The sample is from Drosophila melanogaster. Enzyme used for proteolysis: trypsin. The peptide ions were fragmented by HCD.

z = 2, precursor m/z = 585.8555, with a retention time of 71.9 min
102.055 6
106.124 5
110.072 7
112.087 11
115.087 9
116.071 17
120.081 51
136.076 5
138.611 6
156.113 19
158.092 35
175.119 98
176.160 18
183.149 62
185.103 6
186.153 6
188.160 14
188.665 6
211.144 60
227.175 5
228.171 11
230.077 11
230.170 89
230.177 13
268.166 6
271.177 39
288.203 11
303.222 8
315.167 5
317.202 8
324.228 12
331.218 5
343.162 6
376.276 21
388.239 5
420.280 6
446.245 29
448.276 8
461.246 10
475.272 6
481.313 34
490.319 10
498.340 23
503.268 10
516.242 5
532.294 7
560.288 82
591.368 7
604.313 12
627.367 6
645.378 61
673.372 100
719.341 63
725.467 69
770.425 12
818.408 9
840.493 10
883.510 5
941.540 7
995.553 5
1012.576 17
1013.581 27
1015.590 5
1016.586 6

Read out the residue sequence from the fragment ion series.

At charge 2+, a precursor m/z of 585.8555 gives a neutral mass of 1169.696 Da.

y ladder, starting at 19.018 for water plus a proton, read from the C-terminus:
y1 175.119: +156.101 = R
y2 288.203: +113.084 = L/I
y4 498.340: +210.137 = a gap (could be L/I + P, in either order)
y 725.467: +227.127 = a gap (could be A + R, or L/I + N, or Q + V, in either order)
y 840.493: +115.026 = D
Mass difference, last y ion to MH+: 330.21 = T with the terminal +229.16

From a start of one proton (1.007), the b ions read from the N-terminal end:
b1 331.218: +330.211 = T with the terminal +229.16
b2 446.245: +115.027 = D
b3 503.268: +57.023 = G
b4 560.288: +57.020 = G
b5 673.372: +113.084 = L/I
b6 770.425: +97.053 = P
b7 883.510: +113.085 = L/I
From: last b ion; to: whole peptide (MH+ - H2O); difference: 269.18 = a gap (could be L/I + R, in either order)

We match the spectrum to [+229.1629]-TDGGLPIIR, calculated mass 1169.697 Da. Caveat: nothing in these steps tells L from I.

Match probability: 99%
Peak identities: 112.087 = imm. R-NH3; 158.092 = y1-NH3; 175.119 = y1; 183.149 = LP-CO internal; 211.144 = LP internal; 227.175 = II internal; 230.077 = DGG internal; 230.170 = cleaved tag; 268.166 = GLP internal; 271.177 = y2-NH3; 288.203 = y2; 303.222 = a1; 324.228 = LPI internal; 331.218 = b1; 343.162 = DGGL internal; 446.245 = b2; 475.272 = a3; 481.313 = y4-NH3; 498.340 = y4; 503.268 = b3; 532.294 = a4; 560.288 = b4; 645.378 = a5; 673.372 = b5; 725.467 = y7; 770.425 = b6; 840.493 = y8; 883.510 = b7